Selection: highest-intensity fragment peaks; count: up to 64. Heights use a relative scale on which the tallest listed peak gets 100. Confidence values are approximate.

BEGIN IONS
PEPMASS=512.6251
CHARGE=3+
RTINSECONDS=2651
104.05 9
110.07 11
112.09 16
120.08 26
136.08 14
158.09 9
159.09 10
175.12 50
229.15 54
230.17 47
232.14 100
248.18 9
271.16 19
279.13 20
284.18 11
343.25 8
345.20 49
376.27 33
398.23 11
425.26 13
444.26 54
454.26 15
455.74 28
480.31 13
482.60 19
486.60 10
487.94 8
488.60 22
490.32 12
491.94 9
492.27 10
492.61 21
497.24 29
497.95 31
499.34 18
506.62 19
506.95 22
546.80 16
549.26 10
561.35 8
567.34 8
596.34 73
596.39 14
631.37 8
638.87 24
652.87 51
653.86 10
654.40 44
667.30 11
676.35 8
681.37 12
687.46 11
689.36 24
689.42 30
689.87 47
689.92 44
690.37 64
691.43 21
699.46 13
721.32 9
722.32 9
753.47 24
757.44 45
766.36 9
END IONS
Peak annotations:
imm(R-NH3) 112.09
y1-NH3 158.09
y1 175.12
whole tag 230.17
y2 232.14
b1 345.20
b2 444.26
parent-H2O^3+ 506.62
parent-NH3^3+ 506.95
y10^2+ 546.80
y11^2+ 596.34
b4 654.40
y6-NH3 667.30
b5 753.47
y7-NH3 766.36
Plausible peptides:
1. [+229.1629]-DVPIVVLSTEGR + a sodium ion in place of a proton (+21.982 Da) (site open), strong, 90%

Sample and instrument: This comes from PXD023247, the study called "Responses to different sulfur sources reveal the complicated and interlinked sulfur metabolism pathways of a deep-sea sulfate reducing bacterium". The sample is from Oceanidesulfovibrio marinus. Recorded for this sample: run type: fraction series; strain: CS1; material: cells. Protease: trypsin. The instrument in this experiment was Q Exactive Plus; ions were fragmented by HCD.